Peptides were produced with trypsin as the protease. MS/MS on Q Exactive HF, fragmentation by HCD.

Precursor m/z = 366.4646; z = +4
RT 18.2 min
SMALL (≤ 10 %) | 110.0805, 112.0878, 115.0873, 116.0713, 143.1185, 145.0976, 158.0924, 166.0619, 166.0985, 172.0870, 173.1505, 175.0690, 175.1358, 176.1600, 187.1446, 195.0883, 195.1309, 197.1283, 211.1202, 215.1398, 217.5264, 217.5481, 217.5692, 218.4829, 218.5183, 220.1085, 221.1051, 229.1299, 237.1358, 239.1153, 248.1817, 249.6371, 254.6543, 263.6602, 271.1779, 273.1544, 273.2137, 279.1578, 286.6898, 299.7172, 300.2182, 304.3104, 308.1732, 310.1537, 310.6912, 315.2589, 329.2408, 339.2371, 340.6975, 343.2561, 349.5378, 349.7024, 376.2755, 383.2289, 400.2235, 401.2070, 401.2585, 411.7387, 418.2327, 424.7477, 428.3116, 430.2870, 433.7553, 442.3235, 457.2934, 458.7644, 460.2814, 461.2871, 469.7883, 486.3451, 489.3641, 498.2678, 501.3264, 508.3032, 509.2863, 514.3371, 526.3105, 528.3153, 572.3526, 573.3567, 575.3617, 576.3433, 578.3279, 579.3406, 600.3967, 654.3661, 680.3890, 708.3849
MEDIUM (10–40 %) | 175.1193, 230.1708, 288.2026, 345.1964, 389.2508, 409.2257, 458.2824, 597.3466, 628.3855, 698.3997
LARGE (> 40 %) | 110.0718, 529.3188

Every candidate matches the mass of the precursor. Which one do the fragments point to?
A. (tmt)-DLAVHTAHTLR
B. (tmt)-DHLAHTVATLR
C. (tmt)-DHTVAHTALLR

A - (tmt)-DLAVHTAHTLR.

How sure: 99%
Fragment matches:
mz,ion
110.0718,imm. H
112.0878,imm. R-NH3
158.0924,y1-NH3
175.1193,y1
187.1446,internal TL-CO
195.1309,y3^2+
197.1283,internal TL-H2O
211.1202,internal HT-CO
215.1398,internal TL
221.1051,internal HT-H2O
230.1708,cleaved tag
237.1358,internal VH
239.1153,internal HT
254.6543,y4-H2O^2+
263.6602,y4^2+
271.1779,y2-NH3
279.1578,y7^3+
288.2026,y2
308.1732,internal AVH
310.1537,internal HTA
340.6975,y6-H2O^2+
345.1964,b1
349.7024,y6^2+
383.2289,b5^2+
389.2508,y3
409.2257,y7-H2O^2+
418.2327,y7^2+
424.7477,b6-H2O^2+
430.2870,a2
433.7553,b6^2+
458.2824,b2
458.7644,y8-H2O^2+
501.3264,a3
508.3032,y4-H2O
509.2863,y4-NH3
526.3105,y4
529.3188,b3
579.3406,y5-H2O
597.3466,y5
600.3967,a4
628.3855,b4
680.3890,y6-H2O
698.3997,y6